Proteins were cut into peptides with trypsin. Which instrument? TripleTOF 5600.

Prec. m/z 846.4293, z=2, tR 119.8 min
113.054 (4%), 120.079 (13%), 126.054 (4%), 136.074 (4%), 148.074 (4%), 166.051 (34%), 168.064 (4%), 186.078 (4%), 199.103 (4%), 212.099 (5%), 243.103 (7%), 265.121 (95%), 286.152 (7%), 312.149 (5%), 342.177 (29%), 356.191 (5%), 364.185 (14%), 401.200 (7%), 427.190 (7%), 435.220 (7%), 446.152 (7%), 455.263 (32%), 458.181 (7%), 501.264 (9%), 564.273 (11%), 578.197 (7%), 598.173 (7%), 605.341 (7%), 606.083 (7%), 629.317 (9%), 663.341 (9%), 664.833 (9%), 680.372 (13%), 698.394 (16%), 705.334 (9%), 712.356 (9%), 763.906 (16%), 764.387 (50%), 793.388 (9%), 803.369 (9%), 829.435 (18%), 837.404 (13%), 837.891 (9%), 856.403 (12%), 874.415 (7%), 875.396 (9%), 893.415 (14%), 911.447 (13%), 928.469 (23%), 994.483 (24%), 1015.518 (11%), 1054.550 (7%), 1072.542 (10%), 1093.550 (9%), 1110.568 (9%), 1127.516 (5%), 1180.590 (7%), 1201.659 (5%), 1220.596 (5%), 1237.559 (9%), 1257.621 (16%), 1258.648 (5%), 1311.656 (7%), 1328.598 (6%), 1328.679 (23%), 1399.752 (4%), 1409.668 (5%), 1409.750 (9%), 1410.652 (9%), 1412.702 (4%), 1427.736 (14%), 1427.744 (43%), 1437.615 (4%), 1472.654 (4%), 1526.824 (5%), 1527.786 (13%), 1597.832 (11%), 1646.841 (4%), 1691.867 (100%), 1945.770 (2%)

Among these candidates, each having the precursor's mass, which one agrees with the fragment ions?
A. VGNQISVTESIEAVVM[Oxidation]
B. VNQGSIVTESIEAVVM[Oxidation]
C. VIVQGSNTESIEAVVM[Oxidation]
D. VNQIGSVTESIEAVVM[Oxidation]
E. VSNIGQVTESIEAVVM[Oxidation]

(D)

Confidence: firm, 99%
Peaks accounted for: y1+ = 166.05, y2+ = 265.12, y3+ = 364.19, y4+ = 435.22, y5+ = 564.27, y7+ = 764.39, y8+ = 893.42, y9+ = 994.48, y10+ = 1093.55, y11+ = 1180.59, b3+ = 342.18, b4+ = 455.26, b7+ = 698.39, b9+ = 928.47, b10+ = 1015.52, b12+ = 1257.62, b13+ = 1328.68, b14+ = 1427.74, b15+ = 1526.82, y8-CH4SO+ = 829.44, b7-H2O+ = 680.37, b9-NH3+ = 911.45, b11-H2O+ = 1110.57, b13-NH3+ = 1311.66, b14-H2O+ = 1409.75, a14+ = 1399.75, int NQI = 356.19